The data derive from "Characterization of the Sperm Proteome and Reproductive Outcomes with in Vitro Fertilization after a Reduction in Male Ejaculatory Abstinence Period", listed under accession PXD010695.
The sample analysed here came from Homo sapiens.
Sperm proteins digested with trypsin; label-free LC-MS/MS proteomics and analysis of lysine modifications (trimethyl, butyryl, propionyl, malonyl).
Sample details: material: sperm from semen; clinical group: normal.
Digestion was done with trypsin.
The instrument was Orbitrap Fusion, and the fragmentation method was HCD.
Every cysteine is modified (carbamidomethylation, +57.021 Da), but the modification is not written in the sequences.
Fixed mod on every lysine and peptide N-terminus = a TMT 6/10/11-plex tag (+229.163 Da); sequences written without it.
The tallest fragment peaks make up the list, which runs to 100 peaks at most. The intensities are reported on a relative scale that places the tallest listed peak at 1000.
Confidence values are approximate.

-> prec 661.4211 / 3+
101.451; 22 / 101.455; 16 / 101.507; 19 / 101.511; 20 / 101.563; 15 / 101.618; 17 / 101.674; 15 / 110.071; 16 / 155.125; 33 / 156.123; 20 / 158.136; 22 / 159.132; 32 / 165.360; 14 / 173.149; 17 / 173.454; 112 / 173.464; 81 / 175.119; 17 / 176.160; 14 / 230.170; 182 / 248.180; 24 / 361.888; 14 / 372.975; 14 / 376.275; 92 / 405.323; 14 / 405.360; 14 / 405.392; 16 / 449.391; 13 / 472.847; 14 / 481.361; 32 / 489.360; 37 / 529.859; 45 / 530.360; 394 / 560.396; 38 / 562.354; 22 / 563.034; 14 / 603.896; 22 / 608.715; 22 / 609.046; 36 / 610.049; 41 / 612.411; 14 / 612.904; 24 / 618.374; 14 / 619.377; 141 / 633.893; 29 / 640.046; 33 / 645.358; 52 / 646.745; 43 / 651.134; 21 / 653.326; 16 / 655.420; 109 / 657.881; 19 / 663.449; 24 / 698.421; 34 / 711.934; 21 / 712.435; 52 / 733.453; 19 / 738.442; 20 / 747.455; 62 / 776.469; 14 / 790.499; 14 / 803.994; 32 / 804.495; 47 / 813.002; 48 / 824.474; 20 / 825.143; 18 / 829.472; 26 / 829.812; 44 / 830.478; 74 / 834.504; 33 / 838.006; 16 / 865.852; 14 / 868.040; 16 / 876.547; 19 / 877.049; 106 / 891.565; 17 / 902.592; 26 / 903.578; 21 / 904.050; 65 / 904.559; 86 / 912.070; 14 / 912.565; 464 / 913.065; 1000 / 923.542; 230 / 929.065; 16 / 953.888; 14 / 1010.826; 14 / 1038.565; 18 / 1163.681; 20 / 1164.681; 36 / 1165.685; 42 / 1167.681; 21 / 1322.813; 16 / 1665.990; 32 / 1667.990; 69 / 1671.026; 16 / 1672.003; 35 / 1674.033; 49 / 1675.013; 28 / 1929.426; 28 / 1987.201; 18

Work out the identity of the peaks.
- y1, 376.275
- y2, 489.360
- y3, 560.396
- y5, 776.469
- y6, 923.542
- y7, 1038.565
- y8(2+), 698.421
- b2(2+), 472.847
- b3(2+), 530.360
- b4(2+), 603.896
- b6(2+), 711.934
- b7(2+), 747.455
- b8(2+), 803.994
- b7-H2O(2+), 738.442
- precursor-H2O(3+), 655.420
- whole tag, 230.170
- b8(2+) iso1, 804.495

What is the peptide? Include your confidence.
KKDFDTALK (almost certain)

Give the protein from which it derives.
Stress-induced-phosphoprotein 1 (STIP1, P31948), residues 238 to 246.

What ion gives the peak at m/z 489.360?
The ion y2 accounts for m/z 489.360: the last 2 residues (LK), charge 1+.